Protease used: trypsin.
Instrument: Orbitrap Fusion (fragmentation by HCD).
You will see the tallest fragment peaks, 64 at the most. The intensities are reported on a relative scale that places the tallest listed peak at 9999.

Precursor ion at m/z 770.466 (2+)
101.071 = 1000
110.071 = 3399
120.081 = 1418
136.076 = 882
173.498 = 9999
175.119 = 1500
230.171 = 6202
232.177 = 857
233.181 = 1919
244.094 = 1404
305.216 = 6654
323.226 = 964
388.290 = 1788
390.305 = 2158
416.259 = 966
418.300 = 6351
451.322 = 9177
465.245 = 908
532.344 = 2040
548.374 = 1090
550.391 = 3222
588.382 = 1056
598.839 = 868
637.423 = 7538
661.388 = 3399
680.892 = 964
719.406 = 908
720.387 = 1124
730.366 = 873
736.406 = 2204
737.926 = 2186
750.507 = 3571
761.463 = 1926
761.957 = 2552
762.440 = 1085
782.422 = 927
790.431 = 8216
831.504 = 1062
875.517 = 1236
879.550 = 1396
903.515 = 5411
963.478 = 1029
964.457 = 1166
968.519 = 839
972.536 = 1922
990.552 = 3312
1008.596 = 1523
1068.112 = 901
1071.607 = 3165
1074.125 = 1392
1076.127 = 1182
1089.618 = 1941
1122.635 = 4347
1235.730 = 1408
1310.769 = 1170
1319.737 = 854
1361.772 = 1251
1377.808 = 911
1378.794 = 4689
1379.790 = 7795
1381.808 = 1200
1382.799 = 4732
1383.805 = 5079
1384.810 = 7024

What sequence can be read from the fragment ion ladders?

The precursor's neutral mass is 1538.917 Da, given m/z 770.466 and charge 2+.

Series: y; read from: C-terminus; start: water plus a proton (19.018):
y1 451.322: +432.304 = K(+304.21)
y2 550.391: +99.069 = V
y3 637.423: +87.032 = S
y4 750.507: +113.084 = L/I
y5 879.550: +129.043 = E
y6 1008.596: +129.046 = E
y7 1122.635: +114.039 = N
Taking the last y ion from MH+ leaves 417.29 = L/I with the terminal +304.21

Beginning at a proton (1.007), read the b ions from the N-terminus:
b1 418.300: +417.293 = L/I with the terminal +304.21
b2 532.344: +114.044 = N
b3 661.388: +129.044 = E
b4 790.431: +129.043 = E
b5 903.515: +113.084 = L/I
b6 990.552: +87.037 = S
b7 1089.618: +99.066 = V
Gap between the last b ion and the whole peptide (MH+, less water): 432.30 = K(+304.21)

Peptide matched to the spectrum: [+304.2071]-INEEISVK[+304.2071], computed mass 1538.917 Da. Telling L from I takes more than these masses.

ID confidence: 0.99
Explained peaks: 244.094 int(NE) | 305.216 intact tag | 390.305 a1 | 418.300 b1 | 451.322 y1 | 532.344 b2 | 550.391 y2 | 637.423 y3 | 661.388 b3 | 750.507 y4 | 761.463 precursor-H2O^2 | 761.957 precursor-NH3^2 | 762.440 a4 | 790.431 b4 | 875.517 a5 | 879.550 y5 | 903.515 b5 | 972.536 b6-H2O | 990.552 b6 | 1008.596 y6 | 1071.607 b7-H2O | 1089.618 b7 | 1122.635 y7